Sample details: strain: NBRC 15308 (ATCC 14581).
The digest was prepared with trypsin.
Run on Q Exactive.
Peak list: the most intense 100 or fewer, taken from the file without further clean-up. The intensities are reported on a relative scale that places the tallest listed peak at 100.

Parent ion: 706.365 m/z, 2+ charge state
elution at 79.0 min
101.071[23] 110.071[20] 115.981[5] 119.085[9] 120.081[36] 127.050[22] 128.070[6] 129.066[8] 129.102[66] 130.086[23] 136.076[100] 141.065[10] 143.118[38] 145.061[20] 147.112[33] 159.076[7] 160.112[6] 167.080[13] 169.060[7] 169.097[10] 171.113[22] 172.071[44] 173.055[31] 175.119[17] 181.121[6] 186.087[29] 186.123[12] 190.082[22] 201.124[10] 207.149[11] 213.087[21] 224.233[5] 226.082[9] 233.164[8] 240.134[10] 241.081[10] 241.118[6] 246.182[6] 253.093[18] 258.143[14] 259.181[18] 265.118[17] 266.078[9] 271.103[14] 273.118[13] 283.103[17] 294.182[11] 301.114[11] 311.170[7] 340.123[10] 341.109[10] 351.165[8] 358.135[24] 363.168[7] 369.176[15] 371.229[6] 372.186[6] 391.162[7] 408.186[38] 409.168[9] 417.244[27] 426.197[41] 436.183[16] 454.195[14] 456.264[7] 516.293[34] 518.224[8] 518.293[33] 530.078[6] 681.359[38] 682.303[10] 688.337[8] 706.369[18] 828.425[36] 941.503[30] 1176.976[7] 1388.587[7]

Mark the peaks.
136.08 (Y immonium), 129.10 (y1-H2O), 681.36 (y6), 120.08 (F immonium), 828.43 (y7), 518.29 (y5), 147.11 (y1), 173.06 (b2), 941.50 (y8), 417.24 (y4), 358.14 (b4), 101.07 (Q immonium), 130.09 (y1-NH3), 145.06 (a2), 283.10 (b3-H2O), 436.18 (int. YTGN), 454.20 (b5-NH3), 273.12 (a3), 301.11 (b3), 340.12 (b4-H2O), 341.11 (b4-NH3), 372.19 (int. TGNV), 246.18 (y2)

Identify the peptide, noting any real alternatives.
DGQGLLFYTGNVK
Conf.: 99%

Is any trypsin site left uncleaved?
No missed sites.

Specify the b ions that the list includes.
b2, b3 and b4.

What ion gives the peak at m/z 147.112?
The peak at m/z 147.112 is y1: the last residue (K), charge 1+.